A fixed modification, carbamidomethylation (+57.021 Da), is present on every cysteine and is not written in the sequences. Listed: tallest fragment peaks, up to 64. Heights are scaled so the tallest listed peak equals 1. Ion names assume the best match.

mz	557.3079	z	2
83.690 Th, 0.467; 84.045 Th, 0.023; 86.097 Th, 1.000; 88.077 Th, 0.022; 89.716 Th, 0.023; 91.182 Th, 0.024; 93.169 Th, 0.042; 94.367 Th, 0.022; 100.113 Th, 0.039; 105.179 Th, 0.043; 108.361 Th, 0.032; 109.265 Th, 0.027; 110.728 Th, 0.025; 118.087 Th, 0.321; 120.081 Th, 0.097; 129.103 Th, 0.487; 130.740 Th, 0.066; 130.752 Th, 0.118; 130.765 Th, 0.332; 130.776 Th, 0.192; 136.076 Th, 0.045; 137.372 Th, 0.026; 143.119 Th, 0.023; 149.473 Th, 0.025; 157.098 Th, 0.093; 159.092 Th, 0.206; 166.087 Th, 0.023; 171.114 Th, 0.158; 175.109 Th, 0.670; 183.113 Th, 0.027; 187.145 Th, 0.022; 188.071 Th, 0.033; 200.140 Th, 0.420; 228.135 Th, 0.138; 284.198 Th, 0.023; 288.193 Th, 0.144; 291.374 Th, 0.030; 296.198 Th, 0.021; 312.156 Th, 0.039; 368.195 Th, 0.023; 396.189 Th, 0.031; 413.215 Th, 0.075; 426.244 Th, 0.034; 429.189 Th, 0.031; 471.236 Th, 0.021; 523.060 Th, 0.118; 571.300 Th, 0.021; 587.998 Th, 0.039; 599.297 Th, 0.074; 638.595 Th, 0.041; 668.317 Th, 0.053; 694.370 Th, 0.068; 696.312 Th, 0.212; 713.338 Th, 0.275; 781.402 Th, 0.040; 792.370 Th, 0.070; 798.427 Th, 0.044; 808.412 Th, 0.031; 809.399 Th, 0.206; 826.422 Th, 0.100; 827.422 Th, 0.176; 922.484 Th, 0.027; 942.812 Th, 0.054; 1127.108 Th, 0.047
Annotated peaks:
y(1) +V: 118.087
y(2) +G: 175.109
y(3) +L: 288.193
b(2) +NL: 228.135
b(4) +WG: 471.236
b(7) +GQG: 713.338
b(8) +L: 826.422
y(2)-18: 157.098
b(7)-17: 696.312
b(8)-18: 808.412
b(8)-17: 809.399
b(9)-17: 922.484
a(2): 200.140
a(8): 798.427
int(GL-28): 143.119
int(GL): 171.114
int(GLL): 284.198
int(WGGQ): 429.189
imm Q-17: 84.045
imm L/I: 86.097
imm W: 159.092
ID: NLWGGQGLLGV
Est. probability: 99%
Modified residues: none
Formula: C51H80N14O14
Matched intensity: 56%
Cleavages seen: 6 of 10
Protein match: Golgi reassembly-stacking protein 2 (GORASP2, Q9H8Y8)
Protein's organism: Homo sapiens
Neutral mass: 1112.601 Da

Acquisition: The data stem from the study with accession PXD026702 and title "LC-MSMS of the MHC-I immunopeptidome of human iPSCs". The biological material was derived from Homo sapiens. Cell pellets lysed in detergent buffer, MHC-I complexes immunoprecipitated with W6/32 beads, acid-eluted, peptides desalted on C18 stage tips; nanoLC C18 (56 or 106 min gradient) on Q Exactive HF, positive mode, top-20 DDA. No protease digestion was performed before the peptides were measured. Measured on Q Exactive HF.